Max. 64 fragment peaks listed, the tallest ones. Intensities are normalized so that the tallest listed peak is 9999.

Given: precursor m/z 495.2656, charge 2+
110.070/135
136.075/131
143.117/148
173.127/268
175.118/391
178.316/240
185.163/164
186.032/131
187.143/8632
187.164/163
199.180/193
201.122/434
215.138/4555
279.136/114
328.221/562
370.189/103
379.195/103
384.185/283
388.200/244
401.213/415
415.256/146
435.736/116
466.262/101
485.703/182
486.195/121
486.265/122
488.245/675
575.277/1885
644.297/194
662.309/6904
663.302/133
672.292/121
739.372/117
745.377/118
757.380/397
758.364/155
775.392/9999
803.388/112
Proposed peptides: {"TLLSSSPER": "near certain, 99%"}
Molecular formula: C41H72N12O16
Error: -2.3 ppm
Share of listed intensity explained: 94%
Bond coverage: 6 of 8
Precursor neutral mass: 988.517 Da
Peptide ends: one end was not made by the enzyme
Order not shown by the fragments: T1-L2, P7-E8
Ions assigned:
173.127 LS-CO internal
175.118 y_1
187.143 a_2
201.122 LS internal
215.138 b_2
279.136 y_5-H2O 2+
328.221 b_3
379.195 y_7-H2O 2+
384.185 y_3-NH3
388.200 y_7 2+
401.213 y_3
415.256 b_4
435.736 y_8-H2O 2+
486.265 p-H2O 2+
488.245 y_4
575.277 y_5
644.297 y_6-H2O
662.309 y_6
757.380 y_7-H2O
758.364 y_7-NH3
775.392 y_7

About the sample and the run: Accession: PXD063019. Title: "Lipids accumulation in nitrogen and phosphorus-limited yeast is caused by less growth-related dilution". Species in the dataset: Yarrowia lipolytica and Rhodotorula toruloides. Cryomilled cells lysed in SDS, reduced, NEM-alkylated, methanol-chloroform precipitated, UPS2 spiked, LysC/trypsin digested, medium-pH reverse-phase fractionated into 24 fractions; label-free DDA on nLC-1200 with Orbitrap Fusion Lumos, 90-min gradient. Sample details: strain: IFO0880; material: cells; method: label-free data-dependent acquisition, Orbitrap Fusion Lumos. The digestion used trypsin. The method of fragmentation was HCD.